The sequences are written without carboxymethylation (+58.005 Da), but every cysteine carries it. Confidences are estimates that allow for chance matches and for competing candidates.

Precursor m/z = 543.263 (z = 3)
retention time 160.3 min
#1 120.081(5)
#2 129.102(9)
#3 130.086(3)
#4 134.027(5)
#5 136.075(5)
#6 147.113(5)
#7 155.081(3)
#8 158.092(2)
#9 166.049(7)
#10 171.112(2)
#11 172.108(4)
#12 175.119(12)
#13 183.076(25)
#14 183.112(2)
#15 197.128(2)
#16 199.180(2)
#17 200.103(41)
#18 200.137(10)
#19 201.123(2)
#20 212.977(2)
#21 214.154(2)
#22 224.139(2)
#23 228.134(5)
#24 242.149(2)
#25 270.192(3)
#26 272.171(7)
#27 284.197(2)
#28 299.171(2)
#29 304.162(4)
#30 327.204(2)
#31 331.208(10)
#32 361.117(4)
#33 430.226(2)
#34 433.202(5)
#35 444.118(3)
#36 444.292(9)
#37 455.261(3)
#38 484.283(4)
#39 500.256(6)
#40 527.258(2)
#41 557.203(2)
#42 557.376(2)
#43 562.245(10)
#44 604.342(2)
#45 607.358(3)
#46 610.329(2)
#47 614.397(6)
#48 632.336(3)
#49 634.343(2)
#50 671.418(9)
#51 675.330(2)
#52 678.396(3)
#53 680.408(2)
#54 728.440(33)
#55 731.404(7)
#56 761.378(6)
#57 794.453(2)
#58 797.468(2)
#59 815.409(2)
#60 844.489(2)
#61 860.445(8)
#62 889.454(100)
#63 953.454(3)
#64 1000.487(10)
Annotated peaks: 158.092 [y(1)-17], 175.119 [y(1)], 304.162 [y(2)], 433.202 [y(3)], 562.245 [y(4)], 607.358 [b(6)], 675.330 [y(5)], 678.396 [b(7)], 953.454 [b(9)]
Interpretation: IVHSGLACNIEEER [0.90]
Modified residues: only the fixed ones; Formula: C67H110N20O25S; Monoisotopic mass: 1626.7672 Da; Explained intensity: 10%; Bonds covered: 7 of 13; Precursor neutral mass: 1626.767 Da; Order taken from the database: I1-L6, C8-N9

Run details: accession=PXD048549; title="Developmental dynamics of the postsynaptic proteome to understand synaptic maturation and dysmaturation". Species listed for the study: Callithrix jacchus and Mus musculus. The sample: health: normal; time: adult; extract: postsynaptic density fraction. Cleaved with trypsin. Spectra were recorded on Q Exactive HF-X using HCD fragmentation.